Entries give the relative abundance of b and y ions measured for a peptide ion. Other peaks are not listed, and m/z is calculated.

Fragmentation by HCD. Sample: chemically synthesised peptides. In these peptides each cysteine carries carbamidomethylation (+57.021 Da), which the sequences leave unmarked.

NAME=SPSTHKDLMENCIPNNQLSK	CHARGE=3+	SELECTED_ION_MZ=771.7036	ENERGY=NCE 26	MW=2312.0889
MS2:
147.1128	1 <y1>
234.1448	4 <y2>
347.2289	1 <y3>
400.7167	13 <y7^2>
457.2587	2 <y8^2>
499.2422	2 <b9^2>
510.2307	2 <b5>
563.7635	5 <b10^2>
620.7850	8 <b11^2>
700.8003	32 <b12^2>
753.3526	4 <b7>
757.3423	46 <b13^2>
800.4261	100 <y7>
866.4366	2 <b8>
913.5101	9 <y8>
970.9695	2 <y16^2>
983.9409	2 <b17^2>
997.4772	3 <b9>
1040.4829	2 <b18^2>
1065.0093	2 <y18^2>
1073.5408	3 <y9>
1126.5198	3 <b10>
1187.5837	3 <y10>
1240.5626	1 <b11>
1513.6774	3 <b13>

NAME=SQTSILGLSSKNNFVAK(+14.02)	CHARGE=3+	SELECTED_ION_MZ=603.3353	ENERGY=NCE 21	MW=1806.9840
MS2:
216.0979	25 <b2>
317.1456	4 <b3>
504.7773	1 <y9^2>
589.8300	7 <y11^2>
646.3721	10 <y12^2>
702.9141	5 <y13^2>
746.4301	24 <y14^2>
796.9540	100 <y15^2>

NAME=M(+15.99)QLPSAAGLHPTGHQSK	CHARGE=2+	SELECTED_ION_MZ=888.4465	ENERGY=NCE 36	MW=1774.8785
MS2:
276.1013	78 <b2>
362.2034	9 <y3>
389.1853	68 <b3>
499.2623	8 <y4>
556.2838	6 <y5>
639.3190	8 <b13^2>
657.3315	6 <y6>
694.3575	13 <y14^2>
754.3842	100 <y7>
891.4431	17 <y8>
1061.5487	14 <y10>
1132.5858	10 <y11>
1203.6229	8 <y12>
1290.6549	9 <y13>
1387.7076	77 <y14>
1500.7917	6 <y15>

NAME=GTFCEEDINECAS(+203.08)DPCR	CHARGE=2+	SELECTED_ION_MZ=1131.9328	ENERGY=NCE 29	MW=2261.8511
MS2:
175.1190	7 <y1>
306.1448	1 <b3>
335.1496	1 <y2>
432.2024	100 <y3>
466.1755	5 <b4>
547.2293	16 <y4>
595.2181	3 <b5>
724.2607	5 <b6>
837.3407	2 <y5>
839.2876	8 <b7>
952.3717	15 <b8>
1068.4084	3 <y7>
1195.4572	3 <b10>
1197.4510	2 <y8>
1311.4940	5 <y9>

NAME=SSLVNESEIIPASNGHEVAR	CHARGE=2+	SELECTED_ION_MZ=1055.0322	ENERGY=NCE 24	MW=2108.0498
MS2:
175.1190	3 <y1>
288.1554	3 <b3>
630.3093	5 <b6>
846.3840	8 <b8>
861.9239	5 <y16^2>
959.4680	11 <b9>
968.0002	3 <y18^2>
1037.5123	100 <y10>
1072.5521	11 <b10>
1150.5963	19 <y11>
1263.6804	11 <y12>
1392.7230	3 <y13>
1479.7550	11 <y14>
1722.8406	5 <y16>

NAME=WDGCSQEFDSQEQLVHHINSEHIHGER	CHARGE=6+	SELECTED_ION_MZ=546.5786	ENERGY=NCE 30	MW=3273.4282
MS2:
175.1190	25 <y1>
249.6246	22 <y4^2>
302.1135	30 <b2>
304.1616	5 <y2>
306.1666	14 <y5^2>
359.1350	36 <b3>
361.1830	36 <y3>
374.6961	28 <y6^2>
443.5533	13 <y11^3>
482.7334	6 <y8^2>
489.2396	62 <y12^3>
498.2419	100 <y4>
519.1656	34 <b4>
522.2625	43 <y13^3>
539.7549	28 <y9^2>
559.9571	47 <y14^3>
596.2969	33 <y10^2>
602.6433	32 <y15^3>
606.1977	17 <b5>
611.3260	31 <y5>
645.6575	74 <y16^3>
664.8264	92 <y11^2>
688.3437	14 <y17^3>
717.3544	64 <y18^3>
733.3558	63 <y12^2>
748.3849	19 <y6>
755.6967	55 <y19^3>
782.8900	45 <y13^2>
839.4321	19 <y14^2>
903.4613	7 <y15^2>
964.4595	6 <y8>
967.9826	15 <y16^2>
1078.5024	24 <y9>
1191.5865	7 <y10>

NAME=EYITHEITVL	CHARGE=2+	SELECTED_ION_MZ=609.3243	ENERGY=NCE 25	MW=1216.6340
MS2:
132.1019	62 <y1>
231.1703	54 <y2>
293.1132	12 <b2>
332.2180	7 <y3>
494.2427	31 <b8^2>
543.7769	19 <b9^2>
773.3464	21 <b6>
886.4305	49 <b7>
925.5353	12 <y8>
987.4782	100 <b8>
1086.5466	28 <b9>

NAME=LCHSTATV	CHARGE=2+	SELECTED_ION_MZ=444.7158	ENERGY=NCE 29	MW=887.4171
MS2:
110.0706	17 <Imm-H>
118.0863	100 <y1>
219.1339	98 <y2>
274.1220	12 <b2>
300.1339	5 <b5^2>
335.6525	9 <b6^2>
386.1763	11 <b7^2>
411.1809	30 <b3>
498.2129	27 <b4>
599.2606	28 <b5>
670.2977	87 <b6>
771.3454	40 <b7>

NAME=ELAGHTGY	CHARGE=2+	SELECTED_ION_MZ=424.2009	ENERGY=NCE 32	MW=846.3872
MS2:
182.0812	43 <y1>
243.1339	9 <b2>
303.1375	16 <y6^2>
340.1503	10 <y3>
359.6796	3 <y7^2>
477.2092	30 <y4>
534.2307	60 <y5>
605.2678	100 <y6>
666.3206	1 <b7>